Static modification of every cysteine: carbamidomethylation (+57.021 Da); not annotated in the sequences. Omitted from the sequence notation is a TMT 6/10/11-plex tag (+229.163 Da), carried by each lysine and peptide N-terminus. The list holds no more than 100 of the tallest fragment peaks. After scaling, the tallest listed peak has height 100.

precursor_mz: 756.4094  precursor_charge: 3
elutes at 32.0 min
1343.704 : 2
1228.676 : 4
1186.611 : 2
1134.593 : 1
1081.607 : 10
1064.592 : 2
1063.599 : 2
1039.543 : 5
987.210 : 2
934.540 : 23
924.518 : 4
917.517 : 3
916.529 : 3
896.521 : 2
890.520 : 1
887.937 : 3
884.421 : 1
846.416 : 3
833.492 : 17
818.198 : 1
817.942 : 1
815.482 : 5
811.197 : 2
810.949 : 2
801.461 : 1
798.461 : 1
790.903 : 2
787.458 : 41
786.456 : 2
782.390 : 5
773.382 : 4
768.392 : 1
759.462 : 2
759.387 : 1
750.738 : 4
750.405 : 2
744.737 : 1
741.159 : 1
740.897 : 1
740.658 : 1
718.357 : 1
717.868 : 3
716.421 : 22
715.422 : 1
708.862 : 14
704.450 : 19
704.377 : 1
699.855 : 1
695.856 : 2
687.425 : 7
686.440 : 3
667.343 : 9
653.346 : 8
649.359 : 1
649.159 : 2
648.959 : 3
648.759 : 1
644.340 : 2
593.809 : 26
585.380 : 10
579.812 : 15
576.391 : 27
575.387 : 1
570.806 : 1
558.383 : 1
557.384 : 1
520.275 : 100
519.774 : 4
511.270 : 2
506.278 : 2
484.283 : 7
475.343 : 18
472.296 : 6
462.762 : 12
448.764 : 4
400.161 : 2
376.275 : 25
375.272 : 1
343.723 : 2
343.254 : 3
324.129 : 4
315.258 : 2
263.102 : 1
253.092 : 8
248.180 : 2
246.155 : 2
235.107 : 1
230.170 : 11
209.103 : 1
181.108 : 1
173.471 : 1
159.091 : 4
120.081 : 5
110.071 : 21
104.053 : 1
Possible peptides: {"IELMAHDFFTEQTVK": 0.99}
PTMs: only the fixed ones | Molecular formula: C98[13C]8H165N21[15N]2O29S | Intensity explained: 84% | Bonds covered: 14 of 14 | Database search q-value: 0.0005 | Neutral mass: 2266.206 Da | Order not fixed by the main ion series: none
Peak labels: {"520.275": "b7++", "787.458": "b5+", "576.391": "y3+", "593.809": "b8++", "376.275": "y1+", "934.540": "y6+", "716.421": "b4+", "110.071": "imm(H)", "704.450": "y4+", "475.343": "y2+", "833.492": "y5+", "708.862": "b10-H2O++", "462.762": "b6++", "230.170": "cleaved tag", "585.380": "b3+", "1081.607": "y7+", "667.343": "b9++", "253.092": "int. HD", "687.425": "y4-NH3+", "472.296": "b2+", "1039.543": "b7+", "782.390": "b11++", "120.081": "imm(F)", "815.482": "y5-H2O+", "1228.676": "y8+", "924.518": "b6+", "773.382": "b11-H2O++", "750.738": "prec-NH3+++", "324.129": "int. AHD", "917.517": "y6-NH3+", "717.868": "b10++", "343.254": "b1+", "686.440": "y4-H2O+", "846.416": "b12++", "916.529": "y6-H2O+", "887.937": "b13-H2O++", "759.462": "a5+", "750.405": "prec-H2O+++", "1343.704": "y9+", "511.270": "b7-H2O++", "1186.611": "b8+", "315.258": "a1+", "896.521": "a6+", "343.723": "y4-H2O++", "400.161": "int. HDF", "1063.599": "y7-H2O+", "558.383": "y3-H2O+", "263.102": "int. DF", "181.108": "int. AH-CO", "104.053": "imm(M)", "557.384": "a3+", "235.107": "int. DF-CO", "209.103": "int. AH"}

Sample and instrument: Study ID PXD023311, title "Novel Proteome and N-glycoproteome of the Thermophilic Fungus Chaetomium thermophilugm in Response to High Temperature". Sample origin: Thermochaetoides thermophila. Sample conditions: strain: CGMCC 3.17990; material: mycelium; medium: CCM medium; time: 3 days growth; temperature: 30, 50 and 55 °C mixed in one TMT set; fraction: 5. Peptides were generated by digestion with trypsin. Spectra from Q Exactive Plus, fragmentation method HCD.